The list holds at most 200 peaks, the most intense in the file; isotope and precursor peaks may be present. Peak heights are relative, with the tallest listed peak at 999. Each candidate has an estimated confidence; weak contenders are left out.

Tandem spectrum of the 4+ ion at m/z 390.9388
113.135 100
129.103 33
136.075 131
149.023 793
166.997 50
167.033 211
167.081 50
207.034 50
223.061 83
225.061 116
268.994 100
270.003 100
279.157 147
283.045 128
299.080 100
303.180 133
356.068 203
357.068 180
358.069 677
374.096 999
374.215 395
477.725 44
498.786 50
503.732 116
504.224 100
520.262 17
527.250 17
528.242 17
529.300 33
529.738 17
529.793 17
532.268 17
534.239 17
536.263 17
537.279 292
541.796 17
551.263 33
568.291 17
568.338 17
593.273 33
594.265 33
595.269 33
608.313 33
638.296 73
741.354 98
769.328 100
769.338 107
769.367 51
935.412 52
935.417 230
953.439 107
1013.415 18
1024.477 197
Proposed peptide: HREQSMPSAYAQR
Confidence: firm
PTMs: none
Molecular formula: C64H101N23O21S
Monoisotopic mass: 1559.7263 Da
Error: -0.1 ppm
Explained intensity: 29%
Precursor neutral mass: 1559.726 Da
Order not shown by the fragments: H1-Q4, P7-S8, Q12-R13
Assigned peaks: 136.075: Y immonium, 303.180: y2, 374.215: y3, 503.732: b9-18^2, 504.224: b9-17^2, 534.239: b4-17, 537.279: y4, 551.263: b4, 594.265: b10^2, 608.313: y5, 638.296: b5, 769.338: b6, 935.417: b8-18, 953.439: b8, 1024.477: b9

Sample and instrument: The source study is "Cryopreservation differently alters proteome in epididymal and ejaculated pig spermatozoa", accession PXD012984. Species sampled: Sus scrofa domesticus. Conditions of this sample: material: spermatozoa. The enzyme used for digestion was trypsin. Run on TripleTOF 5600.